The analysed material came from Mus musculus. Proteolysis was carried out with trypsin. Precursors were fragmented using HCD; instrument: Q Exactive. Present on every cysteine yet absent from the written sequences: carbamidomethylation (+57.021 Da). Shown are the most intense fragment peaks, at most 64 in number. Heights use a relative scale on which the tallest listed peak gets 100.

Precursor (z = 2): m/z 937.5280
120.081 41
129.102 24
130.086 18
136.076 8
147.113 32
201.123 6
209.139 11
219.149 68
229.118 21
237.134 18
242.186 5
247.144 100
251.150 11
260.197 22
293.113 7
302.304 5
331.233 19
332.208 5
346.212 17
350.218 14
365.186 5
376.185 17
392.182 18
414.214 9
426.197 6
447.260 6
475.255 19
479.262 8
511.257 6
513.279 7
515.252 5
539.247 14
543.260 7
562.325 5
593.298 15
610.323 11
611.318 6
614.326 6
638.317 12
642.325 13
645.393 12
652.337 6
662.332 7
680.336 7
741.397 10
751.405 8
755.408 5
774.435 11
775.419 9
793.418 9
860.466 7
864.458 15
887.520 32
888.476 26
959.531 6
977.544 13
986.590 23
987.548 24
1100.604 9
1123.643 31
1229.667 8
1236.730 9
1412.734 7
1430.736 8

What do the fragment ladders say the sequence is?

Precursor m/z = 937.5280, charge = 2+, neutral mass = 1873.041 Da.

y ladder, read from the C-terminal end, beginning with water plus a proton (19.018):
y1 147.113: +128.095 = K
y2 260.197: +113.084 = L/I
y3 331.233: +71.036 = A
y? 645.393: +314.160 = a gap that could be K + W
y? 774.435: +129.042 = E
y? 887.520: +113.085 = L/I
y? 986.590: +99.070 = V
y? 1123.643: +137.053 = H
y? 1236.730: +113.087 = L/I
Final y -> MH+: 637.32 = a gap, not read here

Starting from a proton (1.007), the b series reads from the N-terminus:
b2 247.144: +246.137 = a gap that could be F + V
b3 346.212: +99.068 = V
b4 475.255: +129.043 = E
b5 638.317: +163.062 = Y
b6 751.405: +113.088 = L/I
b? 1100.604: +349.199 = a gap, not read here
b? 1430.736: +330.132 = a gap, not read here

b 1430.736 plus y 645.393 differs from the neutral mass plus two protons by 201.07 = a gap that could be N + S
b 1430.736 plus y 331.233 differs from the neutral mass plus two protons by 113.09 = L/I

These steps get as far as <gap 246.137>VEYLHVLE<gap 201.07>LALK, leaving the gaps open. Read L as L or I.

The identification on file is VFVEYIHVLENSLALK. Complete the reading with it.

246.137: VF, 246.137 by calculation
201.07: NS, 201.075 by calculation
The peptide's calculated mass is 1873.035 Da.

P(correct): 0.99
Explained peaks:
mz,ion
120.081,immonium F
129.102,y_1-H2O
130.086,y_1-NH3
136.076,immonium Y
147.113,y_1
201.123,SL internal
209.139,HV-CO internal
219.149,a_2
229.118,VE internal
237.134,HV internal
242.186,y_2-H2O
247.144,b_2
251.150,IH internal
260.197,y_2
293.113,EY internal
331.233,y_3
346.212,b_3
350.218,IHV internal
376.185,FVE internal
392.182,VEY internal
414.214,YIH internal
447.260,a_4
475.255,b_4
479.262,HVLE internal
513.279,YIHV internal
539.247,FVEY internal
543.260,EYIH internal
562.325,y_10++
610.323,a_5
638.317,b_5
645.393,y_6
751.405,b_6
774.435,y_7
887.520,y_8
986.590,y_9
1100.604,b_9
1123.643,y_10
1229.667,b_10
1236.730,y_11
1412.734,b_12-H2O
1430.736,b_12